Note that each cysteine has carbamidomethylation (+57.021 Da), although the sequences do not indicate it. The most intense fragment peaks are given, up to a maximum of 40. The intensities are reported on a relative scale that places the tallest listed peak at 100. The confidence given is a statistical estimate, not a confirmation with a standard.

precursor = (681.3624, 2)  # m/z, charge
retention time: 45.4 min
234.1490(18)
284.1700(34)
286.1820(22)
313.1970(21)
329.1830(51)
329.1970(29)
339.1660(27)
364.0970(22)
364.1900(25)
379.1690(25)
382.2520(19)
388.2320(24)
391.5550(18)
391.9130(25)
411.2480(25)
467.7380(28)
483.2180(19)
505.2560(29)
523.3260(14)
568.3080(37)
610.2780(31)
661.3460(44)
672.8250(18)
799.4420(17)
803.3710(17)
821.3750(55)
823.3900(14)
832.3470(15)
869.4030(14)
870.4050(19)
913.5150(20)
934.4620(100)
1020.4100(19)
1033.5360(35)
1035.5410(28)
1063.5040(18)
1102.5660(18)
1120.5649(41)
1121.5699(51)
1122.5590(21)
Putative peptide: AAVSVICNALESK, high, 99%
Theoretical neutral mass: 1360.7021 Da
Mass error: +6.0 ppm
Matched intensity: 44%
Cleavages seen: 6 of 12
Precursor neutral mass: 1360.710 Da
Labelled peaks:
m/z 234.1490: y2
m/z 329.1830: b4
m/z 467.7380: y8²⁺
m/z 523.3260: b6-H2O
m/z 661.3460: y6
m/z 803.3710: y7-H2O
m/z 821.3750: y7
m/z 869.4030: b9-NH3
m/z 934.4620: y8
m/z 1033.5360: y9
m/z 1102.5660: y10-H2O
m/z 1120.5649: y10
m/z 1121.5699: y10 iso1

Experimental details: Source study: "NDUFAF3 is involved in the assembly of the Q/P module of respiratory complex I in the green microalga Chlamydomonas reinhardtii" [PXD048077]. The sample was prepared from Chlamydomonas reinhardtii. Sample details: material: purified mitochondria; extract: immunoprecipitation eluate. Proteins were cut into peptides with trypsin. Recorded on Q Exactive.